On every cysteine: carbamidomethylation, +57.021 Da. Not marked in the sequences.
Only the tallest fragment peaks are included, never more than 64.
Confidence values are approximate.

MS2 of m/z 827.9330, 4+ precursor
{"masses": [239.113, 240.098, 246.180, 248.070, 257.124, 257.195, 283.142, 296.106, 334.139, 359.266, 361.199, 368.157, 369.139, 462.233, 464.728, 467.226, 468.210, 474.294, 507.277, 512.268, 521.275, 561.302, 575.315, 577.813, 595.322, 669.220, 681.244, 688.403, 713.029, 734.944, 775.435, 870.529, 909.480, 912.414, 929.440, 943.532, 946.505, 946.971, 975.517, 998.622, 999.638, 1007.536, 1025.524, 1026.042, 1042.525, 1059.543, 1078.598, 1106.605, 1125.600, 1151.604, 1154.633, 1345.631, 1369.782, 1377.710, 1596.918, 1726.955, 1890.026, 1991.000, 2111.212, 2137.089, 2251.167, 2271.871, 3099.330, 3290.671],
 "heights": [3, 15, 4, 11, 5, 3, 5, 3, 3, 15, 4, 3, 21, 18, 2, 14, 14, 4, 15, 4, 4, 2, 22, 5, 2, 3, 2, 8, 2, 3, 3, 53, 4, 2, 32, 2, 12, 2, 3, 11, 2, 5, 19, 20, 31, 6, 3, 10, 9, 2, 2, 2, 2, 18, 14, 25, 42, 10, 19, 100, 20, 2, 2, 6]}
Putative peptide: QQEVKFGEILSCYEEVNEKKPSVIDIVK - probable
Modified residues: only the fixed ones
Calculated monoisotopic mass: 3307.7010 Da
Precursor mass error: +0.6 ppm
Backbone bonds with an ion: 13 of 27
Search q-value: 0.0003
Protein: Uncharacterized protein (NVIE_004690, A0A060HH37)
Position in protein: 160-187
Species: Nitrososphaera viennensis
Observed mass: 3307.703 Da
Order taken from the database: E3-I9, N17-K19, P21-I24, V27-K28
Interpreted peaks:
  246.18 y2
  359.27 y3
  474.29 y4
  870.53 y8
  998.62 y9
  1369.78 y12
  734.94 y13^2
  1726.96 y15
  1890.03 y16
  1025.52 y17^2
  2137.09 y18
  713.03 y18^3
  1125.60 y19^2
  257.12 b2
  1059.54 b9
  239.11 b2-H2O
  240.10 b2-NH3
  368.16 b3-H2O
  369.14 b3-NH3
  467.23 b4-H2O
  468.21 b4-NH3
  595.32 b5-H2O
  929.44 b8-NH3
  464.73 b8-H2O^2
  1042.53 b9-NH3
  521.28 b9-H2O^2
  1154.63 b10-H2O
  577.81 b10-H2O^2
  912.41 b15-NH3^2
  248.07 int. SC
  257.20 int. KK
  334.14 int. FGE
  462.23 int. KFGE
  512.27 int. PSVID

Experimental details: This sample is of Nitrososphaera viennensis EN76 origin. Experimental condition: strain: EN76; material: cells; treatment: copper limitation (TETA chelator); time: 13 days; extract: TRIzol protein extract. Digestion: trypsin. MS instrument: Q Exactive Plus. Peaks come from MaxQuant's processed lists, in which most multiply charged fragments are given as 1+.